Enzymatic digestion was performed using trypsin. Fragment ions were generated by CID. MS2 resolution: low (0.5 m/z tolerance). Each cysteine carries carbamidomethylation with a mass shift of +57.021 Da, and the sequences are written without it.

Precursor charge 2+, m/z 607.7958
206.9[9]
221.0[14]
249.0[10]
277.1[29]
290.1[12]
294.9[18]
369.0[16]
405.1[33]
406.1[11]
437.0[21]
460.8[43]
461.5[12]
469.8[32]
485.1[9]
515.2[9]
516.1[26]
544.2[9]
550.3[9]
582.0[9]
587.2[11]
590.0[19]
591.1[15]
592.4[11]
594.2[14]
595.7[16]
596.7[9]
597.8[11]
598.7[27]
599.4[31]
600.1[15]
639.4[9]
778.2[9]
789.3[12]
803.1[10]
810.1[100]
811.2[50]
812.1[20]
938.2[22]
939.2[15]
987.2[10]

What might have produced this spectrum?
FEQPYLFDR
Probability correct: 99%
Alternative assignments: none

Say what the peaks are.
[(290.1, "y2"), (437.0, "y3"), (550.3, "y4"), (810.1, "y6"), (938.2, "y7"), (469.8, "y7(2+)"), (277.1, "b2"), (405.1, "b3"), (778.2, "b6"), (460.8, "y7-H2O(2+)"), (485.1, "b4-NH3"), (249.0, "a2"), (598.7, "precursor-H2O(2+)"), (406.1, "b3 iso1"), (811.2, "y6 iso1"), (939.2, "y7 iso1")]

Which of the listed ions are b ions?
b2, b3 and b6.

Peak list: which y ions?
y2, y3, y4, y6 and y7.